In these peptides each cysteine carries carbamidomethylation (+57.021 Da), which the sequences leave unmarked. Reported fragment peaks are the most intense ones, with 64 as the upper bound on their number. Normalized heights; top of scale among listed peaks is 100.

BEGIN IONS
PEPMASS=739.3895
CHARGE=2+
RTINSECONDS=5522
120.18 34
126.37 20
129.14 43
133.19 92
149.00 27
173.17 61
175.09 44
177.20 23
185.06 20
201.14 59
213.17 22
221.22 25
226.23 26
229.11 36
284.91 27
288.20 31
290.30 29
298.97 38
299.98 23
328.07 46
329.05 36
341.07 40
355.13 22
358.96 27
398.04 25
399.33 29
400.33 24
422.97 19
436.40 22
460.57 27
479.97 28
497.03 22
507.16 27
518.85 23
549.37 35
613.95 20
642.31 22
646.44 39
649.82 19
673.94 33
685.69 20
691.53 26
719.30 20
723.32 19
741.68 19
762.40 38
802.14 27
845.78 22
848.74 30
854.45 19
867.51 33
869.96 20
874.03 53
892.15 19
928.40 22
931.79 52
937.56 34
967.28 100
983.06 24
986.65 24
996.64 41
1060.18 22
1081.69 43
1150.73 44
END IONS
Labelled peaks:
y1 175.09
y2 288.20
y10 1150.73
b2 229.11
b3 328.07
b4 399.33
a2 201.14
F immonium 120.18
Call: IDVAPEAFEAFIR
Conf.: 0.90
Elemental formula: C69H104N16O20
Error: +2.1 ppm
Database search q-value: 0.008
Residues the ladder does not order: I1-D2, P5-F11

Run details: This sample is of Methylorubrum extorquens PA1 origin. Sample details: strain: PA1; material: bacterial cells. Proteolysis: trypsin. Data were collected with HCD fragmentation on Orbitrap Fusion. Fragments were measured at unit resolution, so match them within 0.5 m/z.